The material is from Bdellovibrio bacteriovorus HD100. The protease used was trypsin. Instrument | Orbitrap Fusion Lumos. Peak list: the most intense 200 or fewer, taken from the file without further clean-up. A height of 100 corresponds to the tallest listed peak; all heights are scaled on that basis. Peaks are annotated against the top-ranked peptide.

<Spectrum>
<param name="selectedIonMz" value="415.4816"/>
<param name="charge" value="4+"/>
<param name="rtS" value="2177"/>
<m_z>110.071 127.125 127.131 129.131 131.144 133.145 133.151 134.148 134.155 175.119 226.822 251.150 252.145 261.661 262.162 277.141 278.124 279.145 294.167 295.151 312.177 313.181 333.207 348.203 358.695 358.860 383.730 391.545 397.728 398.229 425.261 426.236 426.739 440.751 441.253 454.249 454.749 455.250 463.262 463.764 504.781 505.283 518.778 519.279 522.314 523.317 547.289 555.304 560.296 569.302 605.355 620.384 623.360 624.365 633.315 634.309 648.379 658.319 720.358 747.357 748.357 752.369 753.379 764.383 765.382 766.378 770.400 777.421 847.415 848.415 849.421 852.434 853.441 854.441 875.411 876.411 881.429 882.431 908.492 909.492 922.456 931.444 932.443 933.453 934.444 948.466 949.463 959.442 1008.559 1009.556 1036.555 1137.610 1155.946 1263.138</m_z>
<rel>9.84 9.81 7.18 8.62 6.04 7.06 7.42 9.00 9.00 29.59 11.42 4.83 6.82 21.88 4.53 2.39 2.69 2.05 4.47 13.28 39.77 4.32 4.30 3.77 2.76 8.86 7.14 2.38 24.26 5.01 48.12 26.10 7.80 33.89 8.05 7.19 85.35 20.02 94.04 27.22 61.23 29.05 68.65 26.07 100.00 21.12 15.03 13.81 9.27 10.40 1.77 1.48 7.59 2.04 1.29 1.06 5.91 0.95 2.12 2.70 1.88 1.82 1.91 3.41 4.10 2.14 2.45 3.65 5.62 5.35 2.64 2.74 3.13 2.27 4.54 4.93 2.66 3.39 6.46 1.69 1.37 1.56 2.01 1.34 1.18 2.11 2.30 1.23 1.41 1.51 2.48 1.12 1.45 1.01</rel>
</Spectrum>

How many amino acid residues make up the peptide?
The peptide has 12 residues.

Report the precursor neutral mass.
In daltons, 1657.897, from (m/z − 1.00728) × 4.

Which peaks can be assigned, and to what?
- 175.119: y_1
- 312.177: y_2
- 425.261: y_3
- 522.314: y_4
- 261.661: y_4²⁺
- 623.360: y_5
- 333.207: b_3²⁺
- 397.728: b_4²⁺
- 426.236: b_5²⁺
- 908.492: b_6
- 454.749: b_6²⁺
- 1036.555: b_7
- 518.778: b_7²⁺
- 569.302: b_8²⁺
- 294.167: y_2-H2O
- 295.151: y_2-NH3
- 605.355: y_5-H2O
- 648.379: b_3-NH3
- 777.421: b_4-NH3
- 560.296: b_8-H2O²⁺
- 1008.559: a_7
- 251.150: int LH
- 348.203: int PLH
- 110.071: immonium H
- 127.125: reporter
- 127.131: reporter
- 129.131: reporter
- 131.144: reporter
- 133.145: reporter
- 133.151: reporter
- 134.148: reporter
- 134.155: reporter
- 262.162: y_4²⁺ 13C
- 313.181: y_2 13C
- 398.229: b_4²⁺ 13C
- 426.739: b_5²⁺ 13C
- 455.250: b_6²⁺ 13C
- 519.279: b_7²⁺ 13C
- 523.317: y_4 13C
- 624.365: y_5 13C
- 909.492: b_6 13C
- 1009.556: a_7 13C

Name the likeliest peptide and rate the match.
(tmtpro)-RGFEGGQTPLHR 99%

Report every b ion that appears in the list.
b3, b4, b5, b6, b7 and b8.

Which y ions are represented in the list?
y1, y2, y3, y4 and y5.